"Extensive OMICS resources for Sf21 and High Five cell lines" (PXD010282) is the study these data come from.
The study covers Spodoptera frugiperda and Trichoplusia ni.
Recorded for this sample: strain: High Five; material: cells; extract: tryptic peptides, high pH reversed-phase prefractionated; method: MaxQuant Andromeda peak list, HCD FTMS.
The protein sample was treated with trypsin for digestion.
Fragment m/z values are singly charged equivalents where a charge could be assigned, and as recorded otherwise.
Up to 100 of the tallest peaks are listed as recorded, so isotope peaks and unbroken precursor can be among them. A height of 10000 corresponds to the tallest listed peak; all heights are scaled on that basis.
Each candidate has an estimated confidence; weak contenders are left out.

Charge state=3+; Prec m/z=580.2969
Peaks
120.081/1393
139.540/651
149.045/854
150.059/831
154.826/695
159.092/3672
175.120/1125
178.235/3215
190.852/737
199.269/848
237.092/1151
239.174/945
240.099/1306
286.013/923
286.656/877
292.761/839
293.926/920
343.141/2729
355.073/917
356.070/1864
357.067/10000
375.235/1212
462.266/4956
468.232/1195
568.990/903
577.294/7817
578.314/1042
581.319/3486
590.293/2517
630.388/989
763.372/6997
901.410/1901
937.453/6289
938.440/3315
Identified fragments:
mz,ion
175.120,y1 +R
375.235,y3 +TV
462.266,y4 +S
577.294,y5 +D
763.372,y6 +W
590.293,b5
120.081,imm F
159.092,imm W
Candidate: SNQFLLVSSWDSTVR
Reliability: almost certain, 99%
Could also be: none in contention
Modified residues: none | Formula: C77H119N21O25 | Theoretical neutral mass: 1737.8686 Da | Explained intensity: 38% | Cleavages seen: 6 of 14 | Protein: Mitotic checkpoint protein BUB3 (LOC113506938, A0A7E5WXL3) | Position in protein: 32-46 | Species: Trichoplusia ni | Observed mass: 1737.869 Da | Order not fixed by the main ion series: S1-L5, L6-S9, T13-V14